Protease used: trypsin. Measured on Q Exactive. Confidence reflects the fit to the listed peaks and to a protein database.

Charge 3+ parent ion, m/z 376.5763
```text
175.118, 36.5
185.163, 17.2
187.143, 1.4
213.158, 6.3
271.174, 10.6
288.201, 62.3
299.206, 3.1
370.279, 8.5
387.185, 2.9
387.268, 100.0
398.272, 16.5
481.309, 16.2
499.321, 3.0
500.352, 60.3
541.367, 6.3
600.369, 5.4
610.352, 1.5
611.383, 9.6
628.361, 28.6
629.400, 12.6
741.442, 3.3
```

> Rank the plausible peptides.
KIGVTELVLR (confidence 0.99)

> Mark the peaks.
175.118 = y1, 185.163 = internal LV-CO, 213.158 = internal LV, 271.174 = y2-NH3, 288.201 = y2, 299.206 = b3, 370.279 = a4, 387.185 = internal GVTE, 387.268 = y3, 398.272 = b4, 481.309 = b5-H2O, 499.321 = b5, 500.352 = y4, 600.369 = a6, 610.352 = b6-H2O, 611.383 = y5-H2O, 628.361 = b6, 741.442 = b7

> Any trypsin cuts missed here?
1, on the C-terminal side of K1.

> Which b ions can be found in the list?
b3, b4, b5, b6 and b7.

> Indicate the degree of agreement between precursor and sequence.
Error -0.3 ppm vs. calculated m/z 376.5764.